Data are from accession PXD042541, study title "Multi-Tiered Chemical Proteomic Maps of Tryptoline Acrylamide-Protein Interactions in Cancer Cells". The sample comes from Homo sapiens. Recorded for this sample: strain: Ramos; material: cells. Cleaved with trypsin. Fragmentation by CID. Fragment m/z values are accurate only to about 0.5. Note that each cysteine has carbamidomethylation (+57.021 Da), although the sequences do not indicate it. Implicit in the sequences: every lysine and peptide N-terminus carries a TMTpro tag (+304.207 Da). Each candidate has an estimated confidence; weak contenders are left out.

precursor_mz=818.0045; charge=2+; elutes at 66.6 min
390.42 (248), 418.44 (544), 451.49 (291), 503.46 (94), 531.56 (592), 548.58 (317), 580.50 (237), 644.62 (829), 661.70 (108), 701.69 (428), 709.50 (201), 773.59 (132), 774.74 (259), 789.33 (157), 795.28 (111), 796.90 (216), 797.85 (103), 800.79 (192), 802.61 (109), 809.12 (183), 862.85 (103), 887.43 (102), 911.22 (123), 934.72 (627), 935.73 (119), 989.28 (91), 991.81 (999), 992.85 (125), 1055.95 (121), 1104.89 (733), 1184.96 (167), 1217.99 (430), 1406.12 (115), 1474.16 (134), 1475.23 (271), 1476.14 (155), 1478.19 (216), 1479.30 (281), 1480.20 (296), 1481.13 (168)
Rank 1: LILGPQEEK
Estimated probability: 0.99
Alternative assignments: none
Molecular formula: C62[13C]14H129N13[15N]4O21
Theoretical neutral mass: 1633.9900 Da
Error: +2.7 ppm
Explained intensity: 65%
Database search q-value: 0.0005
Protein match: Centromere protein C (CENPC, Q03188)
Species: Homo sapiens
Measured neutral mass: 1633.994 Da
Residues the ladder does not order: P5-Q6
Peak annotations:
* 451.49 = y1
* 580.50 = y2
* 709.50 = y3
* 934.72 = y5
* 991.81 = y6
* 1104.89 = y7
* 1217.99 = y8
* 418.44 = b1
* 531.56 = b2
* 644.62 = b3
* 701.69 = b4
* 1055.95 = b7
* 1184.96 = b8
* 390.42 = a1
* 503.46 = a2
* 809.12 = prec-H2O²⁺
* 935.73 = y5+i
* 992.85 = y6+i